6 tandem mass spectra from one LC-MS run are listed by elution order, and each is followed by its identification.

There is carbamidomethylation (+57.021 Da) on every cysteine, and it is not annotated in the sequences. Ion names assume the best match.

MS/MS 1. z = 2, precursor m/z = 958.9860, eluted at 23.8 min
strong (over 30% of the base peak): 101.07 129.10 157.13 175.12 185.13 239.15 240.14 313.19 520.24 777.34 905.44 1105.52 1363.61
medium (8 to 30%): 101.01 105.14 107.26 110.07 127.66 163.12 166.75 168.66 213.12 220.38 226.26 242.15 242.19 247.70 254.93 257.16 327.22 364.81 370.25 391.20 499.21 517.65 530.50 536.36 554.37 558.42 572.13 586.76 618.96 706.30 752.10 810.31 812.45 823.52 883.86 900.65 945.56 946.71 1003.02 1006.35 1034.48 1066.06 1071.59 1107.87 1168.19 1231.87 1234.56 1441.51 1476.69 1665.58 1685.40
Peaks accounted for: Imm-Q = 101.07; a2 = 157.13; y1 = 175.12; b2 = 185.13; int(LQ) = 242.15; int(KL) = 242.19; int(QK) = 257.16; b3 = 313.19; int(LQK) = 370.25; y3 = 391.20; y4 = 520.24; b5-H2O = 536.36; b5 = 554.37; y6 = 706.30; y7 = 777.34; b7 = 812.45; y8 = 905.44; y9 = 1034.48; y10 = 1105.52; y11 = 1234.56; y12 = 1363.61; y13 = 1476.69
Peptide call: ALQKLEEAEKAADESER
Est. probability: 99%
Theoretical neutral mass: 1915.9487 Da

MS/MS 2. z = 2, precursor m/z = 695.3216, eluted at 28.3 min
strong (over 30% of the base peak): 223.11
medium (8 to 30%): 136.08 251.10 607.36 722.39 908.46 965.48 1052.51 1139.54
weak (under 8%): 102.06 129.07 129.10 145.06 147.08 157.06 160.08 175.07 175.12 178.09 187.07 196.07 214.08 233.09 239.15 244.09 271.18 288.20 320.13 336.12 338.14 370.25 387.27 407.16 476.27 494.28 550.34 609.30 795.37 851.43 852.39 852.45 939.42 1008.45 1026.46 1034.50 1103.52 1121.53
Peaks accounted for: Imm-E = 102.06; Imm-Y = 136.08; int(SG) = 145.06; int(SS-CO) = 147.08; int(SS-H2O) = 157.06; int(SS) = 175.07; int(GE) = 187.07; a2 = 223.11; b2-H2O = 233.09; int(GGE) = 244.09; b2 = 251.10; y2-NH3 = 271.18; y2 = 288.20; b3-H2O = 320.13; int(DGY) = 336.12; b3 = 338.14; y3-NH3 = 370.25; y3 = 387.27; b4-H2O = 407.16; int(GYVR) = 476.27; y4 = 550.34; y5 = 607.36; y6 = 722.39; y7 = 851.43; y8 = 908.46; y9 = 965.48; y10-H2O = 1034.50; y10 = 1052.51; y11-H2O = 1121.53; y11 = 1139.54
Peptide call: SYSSGGEDGYVRI
Est. probability: 99%
Theoretical neutral mass: 1388.6208 Da
Species: Homo sapiens

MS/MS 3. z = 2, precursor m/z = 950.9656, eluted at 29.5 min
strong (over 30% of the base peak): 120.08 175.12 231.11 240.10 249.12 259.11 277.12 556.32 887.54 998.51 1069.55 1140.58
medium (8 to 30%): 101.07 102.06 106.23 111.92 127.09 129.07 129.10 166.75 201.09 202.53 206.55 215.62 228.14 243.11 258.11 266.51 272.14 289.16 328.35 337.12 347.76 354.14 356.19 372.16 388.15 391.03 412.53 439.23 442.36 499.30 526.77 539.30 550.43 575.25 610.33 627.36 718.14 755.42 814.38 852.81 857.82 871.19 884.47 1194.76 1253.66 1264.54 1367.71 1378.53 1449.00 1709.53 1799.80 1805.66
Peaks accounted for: Imm-Q = 101.07; a1 = 102.06; Imm-F = 120.08; int(AG) = 129.07; y1 = 175.12; int(NL) = 228.14; int(EQ-H2O) = 240.10; int(QN) = 243.11; a2 = 249.12; int(EQ) = 258.11; b2-H2O = 259.11; y2-NH3 = 272.14; b2 = 277.12; y2 = 289.16; int(EQN-H2O) = 354.14; int(QNL) = 356.19; int(EQN) = 372.16; b3-H2O = 388.15; y4 = 499.30; y10-NH3^2 = 526.77; y5-NH3 = 539.30; y5 = 556.32; y6 = 627.36; y7 = 755.42; b7-H2O = 814.38; y8 = 884.47; y9 = 998.51; y10 = 1069.55; y11 = 1140.58; y12 = 1253.66; y13 = 1367.71
Peptide call: EFEQNLAANEQAGPINR
Est. probability: 99%
Theoretical neutral mass: 1899.9075 Da
Species: Homo sapiens

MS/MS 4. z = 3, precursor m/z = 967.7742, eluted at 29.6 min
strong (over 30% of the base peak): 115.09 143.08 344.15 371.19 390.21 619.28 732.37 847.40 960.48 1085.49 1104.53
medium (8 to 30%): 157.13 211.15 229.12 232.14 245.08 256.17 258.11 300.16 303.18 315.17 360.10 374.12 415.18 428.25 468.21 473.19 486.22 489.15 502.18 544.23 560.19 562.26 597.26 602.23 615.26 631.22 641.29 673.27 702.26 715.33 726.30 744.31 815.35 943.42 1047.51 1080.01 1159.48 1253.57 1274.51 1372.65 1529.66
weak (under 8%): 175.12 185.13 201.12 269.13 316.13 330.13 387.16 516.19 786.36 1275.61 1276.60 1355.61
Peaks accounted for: a2 = 115.09; b2 = 143.08; int(AL-CO) = 157.13; y1 = 175.12; int(AL) = 185.13; int(SL) = 201.12; int(LD) = 229.12; y2 = 232.14; int(DE) = 245.08; b3 = 256.17; int(EAG) = 258.11; int(PGN) = 269.13; int(ALD) = 300.16; y3 = 303.18; int(PAM[+15.9949]) = 316.13; int(EEA) = 330.13; int(LDD) = 344.15; int(DDE) = 360.10; b4 = 371.19; int(DEE) = 374.12; int(EEAG) = 387.16; y4 = 390.21; int(ALDD) = 415.18; b5-H2O = 468.21; int(LDDE) = 473.19; b5 = 486.22; int(DDEE) = 489.15; y6 = 562.26; b6-H2O = 597.26; b6 = 615.26; y7 = 619.28; b7-H2O = 726.30; y8 = 732.37; b7 = 744.31; b8 = 815.35; y9 = 847.40; y10 = 960.48; y11 = 1047.51; b11 = 1085.49; y12 = 1104.53; b13 = 1253.57; y14 = 1275.61; y15 = 1372.65; b15 = 1529.66
Peptide call: AALDDEEAGGRPAM[+15.9949]EPGNGSLDLGGDSAGR
Est. probability: 99%
Theoretical neutral mass: 2900.2843 Da
Species: Homo sapiens

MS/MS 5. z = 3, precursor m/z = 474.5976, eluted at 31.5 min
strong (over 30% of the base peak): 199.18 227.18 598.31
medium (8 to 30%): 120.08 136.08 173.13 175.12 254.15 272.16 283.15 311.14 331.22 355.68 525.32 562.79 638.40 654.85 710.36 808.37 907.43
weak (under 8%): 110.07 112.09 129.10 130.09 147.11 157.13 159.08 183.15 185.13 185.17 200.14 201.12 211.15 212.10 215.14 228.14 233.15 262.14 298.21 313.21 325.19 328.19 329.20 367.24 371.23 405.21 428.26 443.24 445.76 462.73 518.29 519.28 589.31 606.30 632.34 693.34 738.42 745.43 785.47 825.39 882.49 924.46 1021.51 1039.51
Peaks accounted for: Imm-R-NH3 = 112.09; Imm-Y = 136.08; int(LA-CO) = 157.13; int(AS) = 159.08; int(SI-CO) = 173.13; y1 = 175.12; int(LA) = 185.13; a2 = 199.18; int(SI) = 201.12; b2 = 227.18; int(LAS-H2O) = 254.15; int(LAS) = 272.16; b3 = 298.21; y2-H2O = 313.21; int(IVD) = 328.19; y2 = 331.22; y5^2 = 355.68; b4-H2O = 367.24; int(ASIV) = 371.23; y3-NH3 = 443.24; y7^2 = 462.73; y8^2 = 519.28; y9^2 = 562.79; y10-H2O^2 = 589.31; y10^2 = 598.31; y4-NH3 = 606.30; y11^2 = 654.85; y5-NH3 = 693.34; y5 = 710.36; y6-NH3 = 808.37; y6 = 825.39; y7-NH3 = 907.43; y7 = 924.46
Peptide call: ILASIVDSYERR
Est. probability: 99%
Theoretical neutral mass: 1420.7674 Da
Species: Homo sapiens

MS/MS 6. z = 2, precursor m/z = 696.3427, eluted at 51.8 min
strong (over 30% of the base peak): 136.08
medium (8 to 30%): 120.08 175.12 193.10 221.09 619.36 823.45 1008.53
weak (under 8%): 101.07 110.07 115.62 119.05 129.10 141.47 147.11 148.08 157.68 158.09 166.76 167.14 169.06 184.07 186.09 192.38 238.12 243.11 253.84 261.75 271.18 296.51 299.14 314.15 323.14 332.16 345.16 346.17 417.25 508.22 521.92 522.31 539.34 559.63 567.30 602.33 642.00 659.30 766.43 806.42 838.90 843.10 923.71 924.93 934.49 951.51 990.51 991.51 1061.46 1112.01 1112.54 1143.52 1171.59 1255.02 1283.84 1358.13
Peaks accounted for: Imm-Q = 101.07; Imm-F = 120.08; Imm-Y = 136.08; y1-NH3 = 158.09; y1 = 175.12; int(GQ) = 186.09; a2 = 193.10; b2 = 221.09; int(GQG) = 243.11; y2-NH3 = 271.18; int(FPS-H2O) = 314.15; int(FPS) = 332.16; y4 = 522.31; y5-NH3 = 602.33; y5 = 619.36; y6 = 766.43; y7-NH3 = 806.42; y7 = 823.45; y8-NH3 = 934.49; y8 = 951.51; y9-NH3 = 991.51; y9 = 1008.53; y10 = 1171.59
Peptide call: GYYGQGFPSFLR
Est. probability: 99%
Theoretical neutral mass: 1390.6670 Da

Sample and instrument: Taxon: Homo sapiens. Recorded for this sample: clinical group: histologically normal; time: adult; material: B cells; extract: basic reversed-phase peptide fractionation; method: basic reversed-phase fractionation, LTQ Orbitrap Velos; fraction: 16. The method of fragmentation was HCD.